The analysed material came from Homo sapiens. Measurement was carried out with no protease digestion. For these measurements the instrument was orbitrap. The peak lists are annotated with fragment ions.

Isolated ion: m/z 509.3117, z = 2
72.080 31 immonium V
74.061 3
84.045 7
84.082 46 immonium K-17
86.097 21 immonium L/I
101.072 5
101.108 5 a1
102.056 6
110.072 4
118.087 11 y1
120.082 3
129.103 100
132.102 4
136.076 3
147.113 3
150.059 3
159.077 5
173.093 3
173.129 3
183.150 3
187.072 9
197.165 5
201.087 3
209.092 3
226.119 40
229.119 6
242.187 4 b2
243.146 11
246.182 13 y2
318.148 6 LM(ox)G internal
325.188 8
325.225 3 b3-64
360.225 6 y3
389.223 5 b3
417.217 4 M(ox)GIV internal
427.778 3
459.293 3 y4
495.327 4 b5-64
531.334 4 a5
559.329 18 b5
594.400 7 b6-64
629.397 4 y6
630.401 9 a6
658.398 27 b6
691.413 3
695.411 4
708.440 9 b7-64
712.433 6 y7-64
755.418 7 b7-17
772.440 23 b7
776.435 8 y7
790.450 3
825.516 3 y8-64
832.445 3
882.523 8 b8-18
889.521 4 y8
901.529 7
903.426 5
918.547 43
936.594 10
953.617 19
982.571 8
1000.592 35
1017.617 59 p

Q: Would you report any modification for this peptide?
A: Yes, modified as follows: oxidation on M3.

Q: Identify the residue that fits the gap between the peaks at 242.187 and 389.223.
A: A gap of 147.036 fits methionine (M) with oxidation, residue mass 147.035.

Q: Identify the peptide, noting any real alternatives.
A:
* KLM(ox)GIVNKV: 99%

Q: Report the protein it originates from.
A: DNA-directed RNA polymerase I subunit RPA43 (POLR1F, Q3B726), residues 130 to 138.

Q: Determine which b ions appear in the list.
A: b2, b3, b5, b6 and b7.